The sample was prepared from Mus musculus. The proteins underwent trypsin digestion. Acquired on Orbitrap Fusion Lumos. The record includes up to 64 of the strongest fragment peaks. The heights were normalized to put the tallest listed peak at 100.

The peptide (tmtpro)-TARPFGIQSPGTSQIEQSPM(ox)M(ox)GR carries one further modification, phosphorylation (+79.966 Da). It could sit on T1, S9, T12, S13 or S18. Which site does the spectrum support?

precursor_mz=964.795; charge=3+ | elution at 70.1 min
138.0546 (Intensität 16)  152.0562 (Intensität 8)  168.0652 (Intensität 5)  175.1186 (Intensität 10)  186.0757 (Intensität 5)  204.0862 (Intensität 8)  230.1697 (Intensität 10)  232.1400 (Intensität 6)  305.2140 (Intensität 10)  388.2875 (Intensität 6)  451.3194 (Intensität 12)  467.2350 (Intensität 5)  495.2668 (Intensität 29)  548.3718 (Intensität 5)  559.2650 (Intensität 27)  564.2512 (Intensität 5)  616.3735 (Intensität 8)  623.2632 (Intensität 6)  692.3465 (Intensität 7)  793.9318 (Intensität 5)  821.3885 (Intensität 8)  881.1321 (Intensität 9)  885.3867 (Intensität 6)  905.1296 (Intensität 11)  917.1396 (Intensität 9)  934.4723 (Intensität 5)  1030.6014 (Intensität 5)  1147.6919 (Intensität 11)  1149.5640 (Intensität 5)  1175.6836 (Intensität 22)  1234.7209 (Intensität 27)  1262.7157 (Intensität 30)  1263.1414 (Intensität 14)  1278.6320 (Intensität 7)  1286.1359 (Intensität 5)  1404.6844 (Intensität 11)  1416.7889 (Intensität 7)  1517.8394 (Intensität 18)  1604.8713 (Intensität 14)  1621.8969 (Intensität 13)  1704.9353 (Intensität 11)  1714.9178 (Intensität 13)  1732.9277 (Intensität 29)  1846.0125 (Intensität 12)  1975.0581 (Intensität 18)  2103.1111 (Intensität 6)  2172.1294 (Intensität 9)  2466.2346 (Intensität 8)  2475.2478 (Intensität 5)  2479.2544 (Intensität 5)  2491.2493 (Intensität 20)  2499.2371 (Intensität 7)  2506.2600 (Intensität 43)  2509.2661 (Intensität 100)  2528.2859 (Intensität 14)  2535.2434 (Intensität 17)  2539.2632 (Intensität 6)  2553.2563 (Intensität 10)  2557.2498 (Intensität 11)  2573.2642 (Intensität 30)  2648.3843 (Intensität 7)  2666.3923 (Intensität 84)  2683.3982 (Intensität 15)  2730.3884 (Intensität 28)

Answer: S18 ((tmtpro)-TARPFGIQSPGTSQIEQS(ph)PM(ox)M(ox)GR). Judged by b13+ at 1604.8713, b14+ at 1732.9277 and b16+ at 1975.0581, the fit is to S18 and not to S13. Looking at b12+ at 1517.8394, b14+ at 1732.9277 and b16+ at 1975.0581, the match is with S18, not with T12. Modification at S18 explains b9+ at 1262.7157, b14+ at 1732.9277 and b16+ at 1975.0581; modification at S9 does not.

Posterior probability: 99%
Peak annotations:
175.12: y1+
232.14: y2+
305.21: cleaved tag
559.27: y5-CH4SO+
616.37: b3-NH3+
623.26: y5+
793.93: b13-H2O++
1030.60: b7-NH3+
1147.69: a8+
1175.68: b8+
1234.72: a9+
1262.72: b9+
1416.79: b11+
1517.84: b12+
1604.87: b13+
1704.94: a14+
1714.92: b14-H2O+
1732.93: b14+
1846.01: b15+
1975.06: b16+
2103.11: b17+
2172.13: b18-H3PO4+